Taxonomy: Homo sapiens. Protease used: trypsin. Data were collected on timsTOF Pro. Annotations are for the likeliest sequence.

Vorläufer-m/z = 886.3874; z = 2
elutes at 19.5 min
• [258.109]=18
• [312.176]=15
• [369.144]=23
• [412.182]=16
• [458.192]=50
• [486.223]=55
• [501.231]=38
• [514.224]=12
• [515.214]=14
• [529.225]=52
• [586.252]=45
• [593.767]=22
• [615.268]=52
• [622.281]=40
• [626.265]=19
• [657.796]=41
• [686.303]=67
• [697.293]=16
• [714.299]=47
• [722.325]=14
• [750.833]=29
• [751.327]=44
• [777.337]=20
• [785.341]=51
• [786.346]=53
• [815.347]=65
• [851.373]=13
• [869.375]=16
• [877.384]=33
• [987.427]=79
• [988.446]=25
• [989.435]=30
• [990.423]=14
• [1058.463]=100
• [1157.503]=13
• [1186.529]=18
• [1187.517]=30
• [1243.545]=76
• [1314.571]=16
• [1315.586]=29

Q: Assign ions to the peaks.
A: 312.176 = y2; 486.223 = y3; 615.268 = y4; 686.303 = y5; 815.347 = y6; 987.427 = y8; 1058.463 = y9; 1186.529 = y10; 593.767 = y10^2; 1243.545 = y11; 622.281 = y11^2; 1314.571 = y12; 657.796 = y12^2; 722.325 = y13^2; 750.833 = y14^2; 786.346 = y15^2; 458.192 = b5; 529.225 = b6; 586.252 = b7; 714.299 = b8; 785.341 = b9; 1157.503 = b13; 777.337 = y15-18^2; 869.375 = b10-17; 501.231 = a6; 877.384 = prec-18^2; 258.109 = int. EAG

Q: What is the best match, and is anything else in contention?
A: AEAGEAGQATAEAEC(pam)HR, 99%

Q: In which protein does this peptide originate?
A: Probable bifunctional dTTP/UTP pyrophosphatase/methyltransferase protein (ASMTL, O95671), residues 260 to 276.

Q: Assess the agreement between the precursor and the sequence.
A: The computed m/z is 886.3868; the error is therefore +0.6 ppm.

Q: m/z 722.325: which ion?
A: m/z 722.325 corresponds to y13^2, i.e. the last 13 residues (EAGQATAEAECHR), charge 2+.

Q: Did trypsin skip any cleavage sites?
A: Count: 0.